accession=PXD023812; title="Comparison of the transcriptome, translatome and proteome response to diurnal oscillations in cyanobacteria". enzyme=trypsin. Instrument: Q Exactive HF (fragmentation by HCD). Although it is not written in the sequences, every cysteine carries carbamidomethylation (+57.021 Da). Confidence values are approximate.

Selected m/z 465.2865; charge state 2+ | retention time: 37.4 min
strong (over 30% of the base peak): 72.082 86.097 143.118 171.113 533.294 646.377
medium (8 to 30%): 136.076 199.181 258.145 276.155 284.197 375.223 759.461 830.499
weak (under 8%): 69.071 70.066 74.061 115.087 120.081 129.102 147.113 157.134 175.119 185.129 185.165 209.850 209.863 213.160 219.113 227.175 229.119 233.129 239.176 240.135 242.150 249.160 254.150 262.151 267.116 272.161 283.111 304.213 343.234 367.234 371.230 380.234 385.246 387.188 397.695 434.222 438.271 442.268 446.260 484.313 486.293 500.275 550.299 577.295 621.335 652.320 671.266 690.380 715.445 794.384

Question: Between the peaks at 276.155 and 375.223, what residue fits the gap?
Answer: The observed gap, 99.068, agrees with the residue mass of valine (V), 99.068.

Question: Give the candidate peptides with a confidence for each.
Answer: VAILSAVEK
Match probability: 99%

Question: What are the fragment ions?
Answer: 72.08 -> V immonium; 86.10 -> L/I immonium; 129.10 -> y1-H2O; 143.12 -> a2; 147.11 -> y1; 157.13 -> int AI-CO; 171.11 -> b2; 185.13 -> int AI; 199.18 -> int IL-CO; 227.18 -> int IL; 229.12 -> int VE; 254.15 -> int LSA-H2O; 258.15 -> y2-H2O; 272.16 -> int LSA; 276.16 -> y2; 284.20 -> b3; 371.23 -> y7-H2O²⁺; 375.22 -> y3; 380.23 -> y7²⁺; 385.25 -> int AILS; 387.19 -> int SAVE; 446.26 -> y4; 484.31 -> b5; 533.29 -> y5; 646.38 -> y6; 759.46 -> y7; 830.50 -> y8

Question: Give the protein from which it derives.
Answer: Fibrillin (sll1568, P73219), residues 34 to 42.

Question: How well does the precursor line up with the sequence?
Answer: We calculate m/z 465.2869, so the error is -1.0 ppm.

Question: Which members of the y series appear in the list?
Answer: y1, y2, y3, y4, y5, y6, y7 and y8.